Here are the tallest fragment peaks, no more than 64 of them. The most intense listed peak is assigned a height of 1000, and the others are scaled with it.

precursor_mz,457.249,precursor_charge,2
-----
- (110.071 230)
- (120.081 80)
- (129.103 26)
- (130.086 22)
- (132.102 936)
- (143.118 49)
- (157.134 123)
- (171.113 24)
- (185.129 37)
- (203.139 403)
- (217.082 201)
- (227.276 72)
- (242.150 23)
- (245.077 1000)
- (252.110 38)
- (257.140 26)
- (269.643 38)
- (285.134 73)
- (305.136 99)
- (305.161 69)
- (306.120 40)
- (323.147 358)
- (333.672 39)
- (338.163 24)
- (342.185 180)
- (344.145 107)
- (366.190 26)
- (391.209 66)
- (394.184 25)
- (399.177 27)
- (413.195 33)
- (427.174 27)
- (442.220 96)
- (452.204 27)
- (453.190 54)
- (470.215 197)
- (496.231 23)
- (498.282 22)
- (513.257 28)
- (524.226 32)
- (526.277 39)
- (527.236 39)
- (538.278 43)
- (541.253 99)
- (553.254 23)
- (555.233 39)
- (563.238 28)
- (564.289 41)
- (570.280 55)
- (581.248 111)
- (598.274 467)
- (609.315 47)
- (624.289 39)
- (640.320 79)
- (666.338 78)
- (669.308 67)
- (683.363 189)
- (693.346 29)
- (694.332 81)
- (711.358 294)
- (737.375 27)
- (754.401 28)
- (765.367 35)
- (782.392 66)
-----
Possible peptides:
1. ANHFAGLAL 99%
Calculated monoisotopic mass: 912.4818 Da
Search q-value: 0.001
Residues whose order the peaks leave open: A1-H3
Matched peaks:
110.071,Imm-H
120.081,Imm-F
132.102,y(1)
143.118,GL-CO internal
171.113,GL internal
185.129,y(2)-H2O
203.139,y(2)
242.150,AGL internal
252.110,NH internal
257.140,HF-CO internal
285.134,HF internal
305.136,b(3)-H2O
306.120,b(3)-NH3
323.147,b(3)
399.177,NHF internal
413.195,HFAG internal
442.220,a(4)
452.204,b(4)-H2O
453.190,b(4)-NH3
470.215,b(4)
513.257,a(5)
524.226,b(5)-NH3
541.253,b(5)
570.280,a(6)
581.248,b(6)-NH3
598.274,b(6)
683.363,a(7)
693.346,b(7)-H2O
694.332,b(7)-NH3
711.358,b(7)
754.401,a(8)
765.367,b(8)-NH3
782.392,b(8)

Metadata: The proteins had been digested by trypsin. The data were collected using HCD fragmentation.